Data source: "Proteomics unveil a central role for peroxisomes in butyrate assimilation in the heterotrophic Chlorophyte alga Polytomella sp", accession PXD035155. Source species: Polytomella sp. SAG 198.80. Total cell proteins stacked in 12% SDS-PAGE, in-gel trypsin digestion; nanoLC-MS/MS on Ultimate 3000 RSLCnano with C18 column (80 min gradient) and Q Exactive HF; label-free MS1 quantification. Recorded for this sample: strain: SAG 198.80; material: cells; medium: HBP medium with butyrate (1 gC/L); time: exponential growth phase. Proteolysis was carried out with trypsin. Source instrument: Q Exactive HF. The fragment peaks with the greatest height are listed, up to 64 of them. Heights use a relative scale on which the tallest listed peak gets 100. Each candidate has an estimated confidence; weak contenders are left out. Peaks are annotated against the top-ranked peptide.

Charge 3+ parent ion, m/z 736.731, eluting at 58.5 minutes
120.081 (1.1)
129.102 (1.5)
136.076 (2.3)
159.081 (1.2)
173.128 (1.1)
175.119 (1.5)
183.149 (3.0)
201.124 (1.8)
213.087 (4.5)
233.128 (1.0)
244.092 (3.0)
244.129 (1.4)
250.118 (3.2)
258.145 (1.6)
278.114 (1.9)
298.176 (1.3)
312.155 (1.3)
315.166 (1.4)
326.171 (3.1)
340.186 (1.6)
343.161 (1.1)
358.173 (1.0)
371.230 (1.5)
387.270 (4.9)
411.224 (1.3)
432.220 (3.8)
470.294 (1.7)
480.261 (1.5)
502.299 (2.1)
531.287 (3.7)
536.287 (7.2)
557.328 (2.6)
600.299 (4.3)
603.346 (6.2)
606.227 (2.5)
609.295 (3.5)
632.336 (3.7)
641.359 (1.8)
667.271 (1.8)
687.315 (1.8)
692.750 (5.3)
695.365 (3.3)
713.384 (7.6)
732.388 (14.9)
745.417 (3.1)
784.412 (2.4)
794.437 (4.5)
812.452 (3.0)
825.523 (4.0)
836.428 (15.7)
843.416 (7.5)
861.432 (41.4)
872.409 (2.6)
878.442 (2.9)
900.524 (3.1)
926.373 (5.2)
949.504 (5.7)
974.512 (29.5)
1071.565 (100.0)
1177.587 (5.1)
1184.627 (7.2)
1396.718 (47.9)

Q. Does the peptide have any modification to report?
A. No, there is none to report.

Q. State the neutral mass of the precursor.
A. 2207.171 Da, i.e. (m/z − 1.00728) × 3.

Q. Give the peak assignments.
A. 175.12: y1; 213.09: internal-PD; 244.09: b3; 244.13: internal-GVS; 258.15: internal-SGL; 312.16: internal-VPD; 315.17: a4; 326.17: internal-PDI; 340.19: internal-PLE; 343.16: b4; 371.23: internal-SGLL; 387.27: y3; 502.30: y4; 536.29: y9²⁺; 600.30: b7; 603.35: y5; 695.37: b8-H2O; 713.38: b8; 732.39: y6; 794.44: b9-H2O; 812.45: b9; 843.42: y7-H2O; 861.43: y7; 974.51: y8; 1071.57: y9; 1396.72: y12

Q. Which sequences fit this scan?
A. DAGVSGLLVPDIPLEETDIVR
Probability correct: 0.99
Runners-up: -

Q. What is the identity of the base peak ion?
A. m/z: 1071.565 | Ion: y9 | Description: the last 9 residues (PLEETDIVR), charge 1+

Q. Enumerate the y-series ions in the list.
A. y1, y3, y4, y5, y6, y7, y8, y9 and y12.